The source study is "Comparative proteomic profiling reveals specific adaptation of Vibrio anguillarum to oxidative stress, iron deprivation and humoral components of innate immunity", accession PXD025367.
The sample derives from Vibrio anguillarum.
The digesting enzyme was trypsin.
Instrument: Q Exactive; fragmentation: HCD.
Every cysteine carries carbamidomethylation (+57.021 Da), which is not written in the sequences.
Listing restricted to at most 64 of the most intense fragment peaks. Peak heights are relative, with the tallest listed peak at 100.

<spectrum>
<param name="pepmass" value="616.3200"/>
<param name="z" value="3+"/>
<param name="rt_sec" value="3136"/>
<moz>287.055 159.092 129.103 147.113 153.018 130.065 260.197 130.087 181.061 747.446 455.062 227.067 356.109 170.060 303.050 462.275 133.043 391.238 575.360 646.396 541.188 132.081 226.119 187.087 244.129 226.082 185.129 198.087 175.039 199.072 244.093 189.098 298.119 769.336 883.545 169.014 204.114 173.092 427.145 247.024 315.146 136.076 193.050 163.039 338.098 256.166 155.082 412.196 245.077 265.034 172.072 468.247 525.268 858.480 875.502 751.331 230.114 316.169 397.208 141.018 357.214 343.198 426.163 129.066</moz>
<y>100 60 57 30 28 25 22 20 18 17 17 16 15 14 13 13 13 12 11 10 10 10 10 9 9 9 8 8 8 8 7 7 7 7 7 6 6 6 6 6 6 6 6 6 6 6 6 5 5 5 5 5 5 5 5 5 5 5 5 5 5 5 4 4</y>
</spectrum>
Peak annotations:
| m/z | ion |
|---|---|
| 147.113 | y1 |
| 260.197 | y2 |
| 391.238 | y3 |
| 462.275 | y4 |
| 575.360 | y5 |
| 646.396 | y6 |
| 747.446 | y7 |
| 875.502 | y8 |
| 244.093 | b2 |
| 129.103 | y1-H2O |
| 130.087 | y1-NH3 |
| 858.480 | y8-NH3 |
| 226.082 | b2-H2O |
| 227.067 | b2-NH3 |
| 356.109 | b3-NH3 |
| 426.163 | b4-H2O |
| 427.145 | b4-NH3 |
| 541.188 | b5-H2O |
| 769.336 | b7-NH3 |
| 256.166 | int. ALA |
| 316.169 | int. LAM |
| 343.198 | int. DKV |
| 357.214 | int. TALA |
| 159.092 | Imm-W |
Ranking:
* QDEADKVWQTALAMLK (prob. 0.99)
Calculated mass: 1845.9295 Da | Bond coverage: 9 of 15 | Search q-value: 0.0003 | Precursor neutral mass: 1845.938 Da | Order taken from the database: Q1-D2, E3-W8